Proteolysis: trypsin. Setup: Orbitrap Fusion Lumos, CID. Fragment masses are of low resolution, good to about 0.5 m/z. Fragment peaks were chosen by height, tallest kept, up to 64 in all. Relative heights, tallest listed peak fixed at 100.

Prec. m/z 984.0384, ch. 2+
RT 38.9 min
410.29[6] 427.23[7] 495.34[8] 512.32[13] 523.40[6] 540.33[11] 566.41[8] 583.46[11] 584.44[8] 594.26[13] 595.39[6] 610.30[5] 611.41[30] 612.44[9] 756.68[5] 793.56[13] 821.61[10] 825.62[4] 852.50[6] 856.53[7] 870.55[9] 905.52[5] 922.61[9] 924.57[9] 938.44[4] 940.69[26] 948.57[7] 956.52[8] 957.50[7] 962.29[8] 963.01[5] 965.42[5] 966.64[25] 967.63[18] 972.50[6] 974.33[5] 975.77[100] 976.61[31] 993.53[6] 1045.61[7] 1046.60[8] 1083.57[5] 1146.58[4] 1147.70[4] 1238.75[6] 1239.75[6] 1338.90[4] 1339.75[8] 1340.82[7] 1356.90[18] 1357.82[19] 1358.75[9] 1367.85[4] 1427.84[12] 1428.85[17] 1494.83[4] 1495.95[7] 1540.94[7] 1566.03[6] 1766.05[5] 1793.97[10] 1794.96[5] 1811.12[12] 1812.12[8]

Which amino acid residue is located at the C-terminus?
Arginine (R).

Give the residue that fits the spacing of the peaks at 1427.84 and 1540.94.
The gap is 113.10, which matches leucine or isoleucine (L/I), residue mass 113.08.

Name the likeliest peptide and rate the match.
RGVNLAPITAGGMQQAQVR (firm)

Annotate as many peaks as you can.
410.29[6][b4-NH3] 427.23[7][b4] 495.34[8][?] 512.32[13][a5] 523.40[6][b5-NH3] 540.33[11][b5] 566.41[8][?] 583.46[11][a6 or y5-H2O] 584.44[8][?] 594.26[13][?] 595.39[6][?] 610.30[5][?] 611.41[30][b6] 612.44[9][b6 13C] 756.68[5][?] 793.56[13][a8] 821.61[10][b8] 825.62[4][?] 852.50[6][?] 856.53[7][?] 870.55[9][?] 905.52[5][b9-NH3] 922.61[9][b9] 924.57[9][?] 938.44[4][?] 940.69[26][?] 948.57[7][?] 956.52[8][y9-H2O] 957.50[7][?] 962.29[8][?] 963.01[5][?] 965.42[5][?] 966.64[25][?] 967.63[18][?] 972.50[6][?] 974.33[5][?] 975.77[100][?] 976.61[31][?] 993.53[6][b10] 1045.61[7][y10] 1046.60[8][?] 1083.57[5][?] 1146.58[4][y11] 1147.70[4][?] 1238.75[6][b13] 1239.75[6][?] 1338.90[4][?] 1339.75[8][y13-NH3] 1340.82[7][y13-NH3 13C] 1356.90[18][y13] 1357.82[19][?] 1358.75[9][?] 1367.85[4][?] 1427.84[12][y14] 1428.85[17][?] 1494.83[4][b15] 1495.95[7][?] 1540.94[7][y15] 1566.03[6][b16] 1766.05[5][?] 1793.97[10][y18-NH3] 1794.96[5][y18-NH3 13C] 1811.12[12][y18] 1812.12[8][y18 13C]

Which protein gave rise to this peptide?
cysteine desulfurase (H641_01823, U1F270), residues 235 to 253; it is shared, with other genes numbering 1.